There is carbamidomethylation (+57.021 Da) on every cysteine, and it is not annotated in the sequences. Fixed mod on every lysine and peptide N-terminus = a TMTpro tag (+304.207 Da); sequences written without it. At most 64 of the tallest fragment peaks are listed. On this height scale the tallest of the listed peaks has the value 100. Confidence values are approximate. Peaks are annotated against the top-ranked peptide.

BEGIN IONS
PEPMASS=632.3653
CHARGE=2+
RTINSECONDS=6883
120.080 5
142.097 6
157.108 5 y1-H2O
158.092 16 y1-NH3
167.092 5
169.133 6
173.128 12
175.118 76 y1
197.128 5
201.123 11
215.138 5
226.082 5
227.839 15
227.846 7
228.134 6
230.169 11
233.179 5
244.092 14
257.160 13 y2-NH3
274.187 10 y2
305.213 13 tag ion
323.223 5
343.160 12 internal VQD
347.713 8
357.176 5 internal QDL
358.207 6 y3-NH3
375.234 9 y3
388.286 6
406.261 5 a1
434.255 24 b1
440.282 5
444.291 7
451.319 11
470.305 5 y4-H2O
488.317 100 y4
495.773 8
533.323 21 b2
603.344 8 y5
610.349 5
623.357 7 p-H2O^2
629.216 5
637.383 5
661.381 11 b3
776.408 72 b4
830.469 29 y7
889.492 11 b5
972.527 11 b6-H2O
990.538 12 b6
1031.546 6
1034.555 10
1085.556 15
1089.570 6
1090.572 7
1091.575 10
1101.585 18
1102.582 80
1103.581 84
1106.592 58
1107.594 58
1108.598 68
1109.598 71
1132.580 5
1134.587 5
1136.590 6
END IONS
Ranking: {"EVQDLTVR": "99%"}
Molecular formula: C48[13C]7H95N13[15N]2O18 | Theoretical neutral mass: 1262.7155 Da | Precursor error: +0.4 ppm | Intensity explained: 41% | Bond coverage: 7 of 7 | From protein: GrpE protein homolog 2, mitochondrial (GRPEL2, Q8TAA5) | Location: 72-79 | Neutral mass: 1262.716 Da | Order not fixed by the main ion series: none

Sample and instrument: Species of origin: Homo sapiens. The sample: method: TMTpro 18-plex, Orbitrap HCD MS2. Peptides were generated by digestion with trypsin. Frag. method: HCD.